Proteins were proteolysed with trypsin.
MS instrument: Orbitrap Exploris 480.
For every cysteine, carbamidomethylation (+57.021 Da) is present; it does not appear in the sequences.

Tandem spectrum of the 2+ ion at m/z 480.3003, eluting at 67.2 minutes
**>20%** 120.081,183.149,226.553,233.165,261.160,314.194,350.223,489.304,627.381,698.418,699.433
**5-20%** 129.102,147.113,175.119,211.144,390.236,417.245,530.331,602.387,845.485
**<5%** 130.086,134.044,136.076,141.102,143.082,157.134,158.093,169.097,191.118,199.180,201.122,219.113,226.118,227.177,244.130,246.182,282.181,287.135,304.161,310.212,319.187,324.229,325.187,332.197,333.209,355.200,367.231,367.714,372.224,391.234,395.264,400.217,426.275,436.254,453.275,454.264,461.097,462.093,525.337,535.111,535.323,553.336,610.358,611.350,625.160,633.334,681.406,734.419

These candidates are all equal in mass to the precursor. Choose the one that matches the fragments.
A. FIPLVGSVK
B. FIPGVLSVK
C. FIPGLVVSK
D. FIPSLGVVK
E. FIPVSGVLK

A, which is FIPLVGSVK. Per candidate, the matched b and y ions number 10 for A, 8 for B, 7 for C, 6 for D and 5 for E.

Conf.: 0.99
Ions assigned: 120.081 imm F, 129.102 y_1-H2O, 130.086 y_1-NH3, 147.113 y_1, 183.149 IP-CO internal, 211.144 IP internal, 226.118 VGS-H2O internal, 233.165 a_2, 244.130 VGS internal, 246.182 y_2, 261.160 b_2, 310.212 PLV internal, 324.229 IPL internal, 333.209 y_3, 350.223 y_7 2+, 367.231 PLVG internal, 372.224 y_4-H2O, 390.236 y_4, 454.264 PLVGS internal, 489.304 y_5, 553.336 PLVGSV internal, 602.387 y_6, 627.381 b_6, 699.433 y_7